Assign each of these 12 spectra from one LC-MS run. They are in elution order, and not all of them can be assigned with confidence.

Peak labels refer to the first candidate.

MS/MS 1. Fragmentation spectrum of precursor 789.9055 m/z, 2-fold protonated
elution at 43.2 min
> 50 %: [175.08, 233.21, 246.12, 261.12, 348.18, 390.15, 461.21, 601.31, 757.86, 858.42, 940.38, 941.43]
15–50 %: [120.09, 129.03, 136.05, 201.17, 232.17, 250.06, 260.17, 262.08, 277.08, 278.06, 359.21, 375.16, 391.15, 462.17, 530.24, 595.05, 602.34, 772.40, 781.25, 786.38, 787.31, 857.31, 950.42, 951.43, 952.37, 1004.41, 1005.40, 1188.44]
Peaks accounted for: 601.31 [y5] | 233.21 [a2] | 261.12 [b2] | 175.08 [y1] | 461.21 [b4] | 390.15 [b3] | 246.12 [y2] | 857.31 [y8] | 602.34 [y5 M+1] | 786.38 [y7] | 120.09 [immonium F] | 375.16 [y3] | 1004.41 [y9] | 1188.44 [y11] | 595.05 [y11(2+)]
Putative peptide: IFEAIM[Oxidation]AGKPEEAR selected as M+1 (0.99)
Backbone bonds with an ion: 10 of 13

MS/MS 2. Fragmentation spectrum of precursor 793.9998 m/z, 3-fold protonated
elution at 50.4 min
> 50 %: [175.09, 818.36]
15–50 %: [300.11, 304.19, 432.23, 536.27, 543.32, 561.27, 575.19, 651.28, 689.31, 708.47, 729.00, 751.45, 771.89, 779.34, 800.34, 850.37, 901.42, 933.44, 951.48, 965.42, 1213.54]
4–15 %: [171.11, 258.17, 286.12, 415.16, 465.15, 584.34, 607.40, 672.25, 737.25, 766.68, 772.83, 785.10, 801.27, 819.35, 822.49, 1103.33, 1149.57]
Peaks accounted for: 175.09 [y1] | 818.36 [y6] | 689.31 [y5] | 561.27 [y4] | 432.23 [y3] | 850.37 [b9] | 779.34 [b8] | 901.42 [b16-H2O(2+)] | 300.11 [b3] | 304.19 [y2] | 651.28 [b6] | 800.34 [y6-H2O] | 933.44 [b10-H2O] | 536.27 [b5] | 951.48 [b10] | 1213.54 [b12] | 543.32 [y4-H2O] | 708.47 [b7] | 672.25 [y5-NH3] | 286.12 [y2-H2O] | 171.11 [b2] | 737.25 [y18(3+)] | 415.16 [y3-NH3] | 607.40 [b12(2+)] | 819.35 [y6 M+1] | 1103.33 [b19(2+)] | 584.34 [y8(2+)]
Putative peptide: IGEVHDGAATM[Oxidation]DW[Dioxidation]MEQEQER (0.60) or IGEVHDGAATMDW[Dioxidation]M[Oxidation]EQEQER (0.15) or IGEVHDGAATM[Oxidation]DWM[Dioxidation]EQEQER (0.15)

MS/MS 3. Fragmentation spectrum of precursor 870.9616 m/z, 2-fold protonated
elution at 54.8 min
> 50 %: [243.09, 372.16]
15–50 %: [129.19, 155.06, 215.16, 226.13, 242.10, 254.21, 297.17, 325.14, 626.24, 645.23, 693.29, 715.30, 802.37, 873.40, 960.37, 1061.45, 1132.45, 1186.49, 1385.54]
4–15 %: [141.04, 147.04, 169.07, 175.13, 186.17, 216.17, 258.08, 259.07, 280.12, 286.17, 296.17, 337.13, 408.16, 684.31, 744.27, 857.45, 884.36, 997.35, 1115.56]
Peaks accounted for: 372.16 [y3] | 242.10 [b3] | 645.23 [y6] | 626.24 [b6] | 1186.49 [y11] | 258.08 [y2-NH3] | 147.04 [y1] | 884.36 [b8] | 857.45 [y8] | 1115.56 [y10] | 744.27 [y7] | 997.35 [b9]
Putative peptide: GAIQK[Carbamidomethyl]AEEIVASDPQK (0.70) or something else (0.30)

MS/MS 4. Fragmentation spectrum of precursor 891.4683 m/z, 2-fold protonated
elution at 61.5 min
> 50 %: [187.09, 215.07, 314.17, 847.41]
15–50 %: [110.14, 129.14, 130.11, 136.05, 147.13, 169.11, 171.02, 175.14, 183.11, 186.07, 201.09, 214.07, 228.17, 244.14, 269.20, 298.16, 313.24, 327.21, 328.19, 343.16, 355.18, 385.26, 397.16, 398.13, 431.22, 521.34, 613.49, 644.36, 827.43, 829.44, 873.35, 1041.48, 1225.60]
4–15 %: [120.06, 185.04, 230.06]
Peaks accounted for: 215.07 [b2] | 314.17 [b3] | 187.09 [a2] | 1225.60 [y12] | 1041.48 [y10] | 829.44 [y8] | 129.14 [y1-H2O] | 521.34 [y10(2+)] | 147.13 [y1] | 385.26 [b4] | 613.49 [y12(2+)] | 644.36 [y6] | 355.18 [y3-H2O]
Putative peptide: N[Deamidated]VVAGDPSPDGQGTLLIK (0.90)
Backbone bonds with an ion: 8 of 17

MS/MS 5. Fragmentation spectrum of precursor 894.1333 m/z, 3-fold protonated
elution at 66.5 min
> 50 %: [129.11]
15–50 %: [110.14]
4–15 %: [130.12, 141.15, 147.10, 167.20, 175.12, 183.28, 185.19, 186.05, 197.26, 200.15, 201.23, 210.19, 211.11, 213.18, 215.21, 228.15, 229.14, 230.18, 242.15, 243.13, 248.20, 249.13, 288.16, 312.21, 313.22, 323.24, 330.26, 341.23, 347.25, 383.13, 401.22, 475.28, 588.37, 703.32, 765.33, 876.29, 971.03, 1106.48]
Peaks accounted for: 129.11 [y1-H2O] | 110.14 [immonium H] | 248.20 [y2] | 347.25 [y3] | 588.37 [y5] | 475.28 [y4] | 228.15 [b2] | 200.15 [a2] | 147.10 [y1] | 341.23 [b3] | 323.24 [b3-H2O] | 330.26 [y3-NH3] | 210.19 [b2-H2O] | 703.32 [y6] | 313.22 [a3] | 230.18 [y2-H2O]
Putative peptide: KVLESAIANAE[Methyl]HNDGADIDDLKVTK (0.15) or KVLE[Methyl]SAIANAEHNDGADIDDLKVTK (0.15) or something else (0.70)

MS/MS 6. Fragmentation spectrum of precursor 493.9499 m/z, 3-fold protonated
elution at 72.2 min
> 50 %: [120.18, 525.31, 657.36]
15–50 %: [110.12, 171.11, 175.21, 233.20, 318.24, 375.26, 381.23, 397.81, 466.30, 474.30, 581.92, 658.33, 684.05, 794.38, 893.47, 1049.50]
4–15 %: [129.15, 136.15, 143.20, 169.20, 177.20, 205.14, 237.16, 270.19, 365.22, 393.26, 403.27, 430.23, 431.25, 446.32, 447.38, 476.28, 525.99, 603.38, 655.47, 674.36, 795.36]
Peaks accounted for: 657.36 [y5] | 120.18 [immonium F] | 525.31 [y9(2+) or b10(2+)] | 794.38 [y6] | 684.05 [y12(2+)] | 397.81 [y6(2+)] | 581.92 [y10(2+) or b11(2+)] | 893.47 [y7] | 1049.50 [y9 or b10] | 318.24 [y2 or b3] | 110.12 [immonium H] | 171.11 [b2] | 658.33 [y5 M+1] | 175.21 [y1] | 447.38 [y7(2+)] | 655.47 [y11(2+)] | 143.20 [a2] | 431.25 [y3 or b4] | 795.36 [y6 M+1] | 403.27 [b8-H2O(2+) or a4]
Putative peptide: IGFIGVVHPELE[Methyl]R (0.70) or IGFIGVVHPE[Methyl]LER (0.15) or something else (0.15)

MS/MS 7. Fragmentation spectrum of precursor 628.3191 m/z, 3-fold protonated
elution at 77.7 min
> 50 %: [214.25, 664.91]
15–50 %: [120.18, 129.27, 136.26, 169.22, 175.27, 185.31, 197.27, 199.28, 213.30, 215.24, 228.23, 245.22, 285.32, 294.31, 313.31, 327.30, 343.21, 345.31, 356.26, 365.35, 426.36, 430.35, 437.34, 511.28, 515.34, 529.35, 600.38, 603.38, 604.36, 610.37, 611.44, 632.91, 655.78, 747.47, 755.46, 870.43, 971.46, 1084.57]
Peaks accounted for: 664.91 [y10(2+)] | 214.25 [b3] | 971.46 [y7] | 610.37 [y4-NH3] | 870.43 [y6] | 313.31 [b4] | 755.46 [y5] | 1084.57 [y8] | 175.27 [y1] | 437.34 [y3] | 426.36 [b5] | 136.26 [immonium Y]
Putative peptide: GGVVIEPM[Oxidation]LTDQW[Trp->Kynurenin]YVR (0.90)
Backbone bonds with an ion: 10 of 15

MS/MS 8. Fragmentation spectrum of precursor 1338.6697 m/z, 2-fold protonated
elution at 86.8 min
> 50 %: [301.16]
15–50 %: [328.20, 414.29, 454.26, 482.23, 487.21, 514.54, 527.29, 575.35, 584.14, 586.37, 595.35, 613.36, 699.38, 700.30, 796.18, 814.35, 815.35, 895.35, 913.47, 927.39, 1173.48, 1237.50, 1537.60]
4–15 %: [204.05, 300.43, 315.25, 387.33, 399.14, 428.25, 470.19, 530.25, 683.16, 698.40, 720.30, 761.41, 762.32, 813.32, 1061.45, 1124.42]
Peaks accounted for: 301.16 [y3] | 913.47 [b9] | 814.35 [b8] | 414.29 [y4] | 328.20 [b3] | 815.35 [b8 M+1] | 1537.60 [y14] | 527.29 [b5] | 699.38 [b7] | 895.35 [b9-H2O] | 399.14 [b4] | 204.05 [y2]
Putative peptide: IVDAQGN[Deamidated]DVLIPGTDM[Oxidation]PAQYFLPGK (0.80) or something else (0.20)

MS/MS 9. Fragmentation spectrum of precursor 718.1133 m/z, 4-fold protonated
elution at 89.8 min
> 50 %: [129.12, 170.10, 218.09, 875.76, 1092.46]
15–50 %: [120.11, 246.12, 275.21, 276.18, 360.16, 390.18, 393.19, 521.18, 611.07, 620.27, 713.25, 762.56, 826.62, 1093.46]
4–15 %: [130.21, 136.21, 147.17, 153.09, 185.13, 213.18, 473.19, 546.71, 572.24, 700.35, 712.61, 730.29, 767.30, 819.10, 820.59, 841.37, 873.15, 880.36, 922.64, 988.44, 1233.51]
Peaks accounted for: 129.12 [y1-H2O] | 1092.46 [y10] | 875.76 [y23(3+)] | 218.09 [y2] | 120.11 [immonium F] | 1093.46 [y10 M+1] | 275.21 [y3] | 521.18 [y5] | 390.18 [y4] | 762.56 [y14(2+)] | 246.12 [b2] | 826.62 [y22(3+)] | 611.07 [y11(2+)] | 620.27 [y6] | 393.19 [b3] | 147.17 [y1] | 819.10 [y15(2+)] | 1233.51 [b10] | 880.36 [y8] | 546.71 [y10(2+) or y15(3+)] | 820.59 [y22-H2O(3+)]
Putative peptide: NMFIRPTDEELVGFKPDFIVMN[Deamidated]GAK (0.95)
Backbone bonds with an ion: 13 of 24

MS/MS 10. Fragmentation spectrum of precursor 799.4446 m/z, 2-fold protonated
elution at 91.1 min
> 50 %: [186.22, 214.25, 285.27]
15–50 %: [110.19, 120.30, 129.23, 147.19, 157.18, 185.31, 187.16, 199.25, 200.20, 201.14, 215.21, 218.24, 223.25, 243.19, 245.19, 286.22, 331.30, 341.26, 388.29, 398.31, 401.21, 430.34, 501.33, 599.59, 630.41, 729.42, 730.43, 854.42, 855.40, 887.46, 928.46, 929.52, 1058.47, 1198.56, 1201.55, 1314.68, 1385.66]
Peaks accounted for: 214.25 [b2] | 285.27 [b3] | 186.22 [a2] | 331.30 [y3] | 398.31 [b4] | 201.14 [y2-NH3] | 630.41 [y6] | 129.23 [y1-H2O] | 430.34 [y4] | 501.33 [y5] | 200.20 [y2-H2O] | 729.42 [y7] | 218.24 [y2] | 928.46 [y9] | 147.19 [y1]
Putative peptide: NVALEE[Methyl]QAVEAVLAK (0.45) or NVALE[Methyl]EQAVEAVLAK (0.45)

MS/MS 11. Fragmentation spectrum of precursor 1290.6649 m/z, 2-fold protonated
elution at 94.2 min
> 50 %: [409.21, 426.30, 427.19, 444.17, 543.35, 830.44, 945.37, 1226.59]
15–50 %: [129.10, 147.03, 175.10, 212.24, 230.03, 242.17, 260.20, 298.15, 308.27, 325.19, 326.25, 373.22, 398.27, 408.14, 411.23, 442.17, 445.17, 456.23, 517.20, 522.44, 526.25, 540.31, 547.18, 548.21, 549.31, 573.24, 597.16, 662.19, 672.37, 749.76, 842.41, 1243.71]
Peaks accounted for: 427.19 [b4-NH3 or y4-NH3] | 426.30 [y4-H2O] | 830.44 [y8] | 543.35 [y5] | 444.17 [b4 or y4] | 945.37 [y9] | 1226.59 [y23(2+)] | 260.20 [y2] | 540.31 [b5-NH3] | 373.22 [y3] | 325.19 [b3-H2O] | 129.10 [y1-H2O] | 672.37 [y6] | 147.03 [y1] | 597.16 [b6-NH3] | 526.25 [y5-NH3] | 1243.71 [y12] | 242.17 [y2-H2O] | 230.03 [b2]
Putative peptide: QTITLGGC[Carbamidomethyl]EIYTGQLN[Deamidated]GTEVALLK (0.90)
Backbone bonds with an ion: 10 of 23

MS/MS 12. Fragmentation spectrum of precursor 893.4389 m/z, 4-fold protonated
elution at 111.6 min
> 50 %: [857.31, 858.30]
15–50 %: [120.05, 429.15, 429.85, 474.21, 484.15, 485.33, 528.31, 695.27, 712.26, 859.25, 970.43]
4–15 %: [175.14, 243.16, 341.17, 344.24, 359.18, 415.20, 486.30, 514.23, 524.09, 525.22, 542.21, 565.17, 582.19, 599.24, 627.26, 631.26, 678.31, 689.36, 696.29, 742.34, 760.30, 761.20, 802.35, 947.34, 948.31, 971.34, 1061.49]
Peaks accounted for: 858.30 [y8] | 120.05 [immonium F] | 429.15 [b4] | 429.85 [y8(2+)] | 695.27 [b7-NH3] | 474.21 [y4] | 859.25 [y8 M+1] | 712.26 [b7] | 599.24 [b6] | 359.18 [y3] | 696.29 [b7-NH3 M+1] | 582.19 [b6-NH3] | 175.14 [y1] | 542.21 [b5] | 1061.49 [b21-H2O(2+)] | 802.35 [y15(2+)] | 341.17 [y3-H2O] | 514.23 [a5]
Putative peptide: EANNLGIPVFAIVDTNSDPDGVDFVIPGN[Deamidated]DDAIR (0.70) or EANNLGIPVFAIVDTN[Deamidated]SDPDGVDFVIPGNDDAIR (0.05) or something else (0.25)

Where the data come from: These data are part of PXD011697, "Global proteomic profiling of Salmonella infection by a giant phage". Species sampled: Salmonella phage SPN3US. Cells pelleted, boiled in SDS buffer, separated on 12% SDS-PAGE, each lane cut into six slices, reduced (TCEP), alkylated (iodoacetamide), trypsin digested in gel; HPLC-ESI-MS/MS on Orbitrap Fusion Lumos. Sample conditions: material: cells; medium: M9CA medium with glucose. Digested with trypsin. Mass spectrometer used: Orbitrap Fusion Lumos. Fragment m/z values are accurate only to about 0.5.